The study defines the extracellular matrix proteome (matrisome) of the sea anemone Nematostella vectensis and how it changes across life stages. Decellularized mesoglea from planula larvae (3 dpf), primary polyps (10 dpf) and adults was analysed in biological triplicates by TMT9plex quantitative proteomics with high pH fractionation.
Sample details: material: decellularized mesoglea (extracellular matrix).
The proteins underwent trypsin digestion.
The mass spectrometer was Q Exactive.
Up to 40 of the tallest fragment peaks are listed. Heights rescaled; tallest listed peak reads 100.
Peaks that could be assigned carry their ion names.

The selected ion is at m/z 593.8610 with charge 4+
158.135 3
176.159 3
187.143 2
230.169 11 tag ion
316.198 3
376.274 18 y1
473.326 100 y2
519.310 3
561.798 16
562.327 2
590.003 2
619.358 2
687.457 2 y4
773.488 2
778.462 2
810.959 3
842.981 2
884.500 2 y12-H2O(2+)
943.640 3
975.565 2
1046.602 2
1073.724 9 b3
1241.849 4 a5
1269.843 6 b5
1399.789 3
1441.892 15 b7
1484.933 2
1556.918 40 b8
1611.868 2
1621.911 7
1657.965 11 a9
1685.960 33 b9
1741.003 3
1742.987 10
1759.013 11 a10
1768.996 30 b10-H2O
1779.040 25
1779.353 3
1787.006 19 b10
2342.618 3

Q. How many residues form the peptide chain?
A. Residues: 13.

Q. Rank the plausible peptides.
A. (+229.16)-K(+229.16)K(+229.16)EPVGDDETLPK(+229.16)
Conf.: 99%
Other candidates: none in contention